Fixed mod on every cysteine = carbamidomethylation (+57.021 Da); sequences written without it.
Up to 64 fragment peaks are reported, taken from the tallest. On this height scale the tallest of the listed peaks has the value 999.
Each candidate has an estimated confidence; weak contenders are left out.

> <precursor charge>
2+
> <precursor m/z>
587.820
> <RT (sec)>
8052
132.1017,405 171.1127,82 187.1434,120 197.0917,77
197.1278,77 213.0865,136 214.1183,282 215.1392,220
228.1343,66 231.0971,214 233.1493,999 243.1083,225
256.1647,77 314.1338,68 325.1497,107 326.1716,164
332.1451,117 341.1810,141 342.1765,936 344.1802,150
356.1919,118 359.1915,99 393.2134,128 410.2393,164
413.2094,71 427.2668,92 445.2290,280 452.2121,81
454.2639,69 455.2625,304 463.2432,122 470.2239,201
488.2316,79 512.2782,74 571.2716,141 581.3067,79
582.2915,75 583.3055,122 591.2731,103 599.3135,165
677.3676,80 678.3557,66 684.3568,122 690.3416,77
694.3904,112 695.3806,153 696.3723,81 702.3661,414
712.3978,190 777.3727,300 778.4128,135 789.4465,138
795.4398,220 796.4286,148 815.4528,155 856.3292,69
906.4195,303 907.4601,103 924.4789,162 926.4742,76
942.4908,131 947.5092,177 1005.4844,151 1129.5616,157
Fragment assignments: {"132.10": "y1", "171.11": "int IG", "197.09": "b2-NH3", "213.09": "int TE-H2O", "214.12": "b2", "215.14": "y2-H2O", "231.10": "int TE", "233.15": "y2", "243.11": "int NQ", "314.13": "int TET-H2O", "325.15": "b3-NH3", "332.15": "int TET", "342.18": "b3", "344.18": "y3-H2O", "356.19": "int NQI", "359.19": "int GSLT", "427.27": "a4", "445.23": "y4-H2O", "455.26": "b4", "463.24": "y4", "512.28": "b5", "581.31": "b6-H2O", "582.29": "b6-NH3", "599.31": "b6", "694.39": "b7-H2O", "702.37": "y7-H2O", "712.40": "b7", "795.44": "b8-H2O", "815.45": "y8-H2O", "924.48": "b9-H2O", "942.49": "b9"}
Proposed peptide: VNQIGSLTETL [high, 99%]
Modifications: none | Theoretical neutral mass: 1173.6241 Da | Intensity explained: 62% | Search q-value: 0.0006 | Neutral mass: 1173.625 Da | Cleavage: one end was not made by the enzyme

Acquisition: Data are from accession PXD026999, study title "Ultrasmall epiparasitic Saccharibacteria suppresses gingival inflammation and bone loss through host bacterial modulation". Sample source (organism): Schaalia odontolytica. The study asks how association with the ultrasmall epibiont Saccharibacteria (TM7) changes its host bacterium Schaalia odontolytica XH001 and its ability to induce periodontal inflammation. Cell wall proteomes of XH001 cultures with and without the TM7 epibiont (5 biological replicates each) were compared by nanoLC-MS/MS. Cells grown 24 h in BHI; SDS boiling, freeze-thaw and washes to purify cell walls; mutanolysin release of cell wall proteins; FASP trypsin digestion; C18 cleanup; nanoLC-MS/MS on Orbitrap Fusion. Protease used: trypsin. For these measurements the instrument was Orbitrap Fusion.